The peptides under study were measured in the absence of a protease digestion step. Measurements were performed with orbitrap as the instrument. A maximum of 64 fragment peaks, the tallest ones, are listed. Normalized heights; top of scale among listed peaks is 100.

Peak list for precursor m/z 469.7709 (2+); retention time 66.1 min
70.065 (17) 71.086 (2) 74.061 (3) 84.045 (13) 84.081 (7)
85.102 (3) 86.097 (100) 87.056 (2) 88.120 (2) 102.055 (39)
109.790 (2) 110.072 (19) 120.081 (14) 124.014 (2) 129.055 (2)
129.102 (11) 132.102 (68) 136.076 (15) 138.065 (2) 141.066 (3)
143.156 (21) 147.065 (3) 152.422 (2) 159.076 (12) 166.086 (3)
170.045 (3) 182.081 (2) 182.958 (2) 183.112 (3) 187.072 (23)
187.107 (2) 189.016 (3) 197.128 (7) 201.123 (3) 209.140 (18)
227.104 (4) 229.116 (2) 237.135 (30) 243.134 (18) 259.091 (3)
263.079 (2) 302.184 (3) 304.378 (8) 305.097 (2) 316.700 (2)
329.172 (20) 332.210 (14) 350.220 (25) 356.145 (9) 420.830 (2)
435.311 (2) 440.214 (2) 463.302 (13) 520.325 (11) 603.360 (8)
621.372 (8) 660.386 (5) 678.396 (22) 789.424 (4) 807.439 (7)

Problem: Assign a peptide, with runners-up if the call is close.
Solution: HVILGTGEL
Assignment confidence: almost certain

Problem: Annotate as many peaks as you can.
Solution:
86.097: immonium L/I
132.102: y1
102.055: immonium E
237.135: b2
350.220: b3
187.072: int(GE)
678.396: b7
110.072: immonium H
209.140: a2
243.134: y2-H2O
332.210: b3-H2O
84.045: immonium E-H2O
463.302: b4
159.076: int(GT)
520.325: b5
603.360: b6-H2O
621.372: b6
807.439: b8
660.386: b7-H2O
789.424: b8-H2O
302.184: b6-H2O++
74.061: immonium T
141.066: int(GT-H2O)
435.311: a4

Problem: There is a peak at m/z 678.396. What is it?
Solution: At m/z 678.396 the ion is b7, which denotes the first 7 residues (HVILGTG), charge 1+.

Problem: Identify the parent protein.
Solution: 116 kDa U5 small nuclear ribonucleoprotein component (EFTUD2, Q15029), residues 627 to 635.

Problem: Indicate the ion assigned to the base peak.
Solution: m/z 86.097 is due to immonium L/I, that is, the immonium ion of leucine or isoleucine.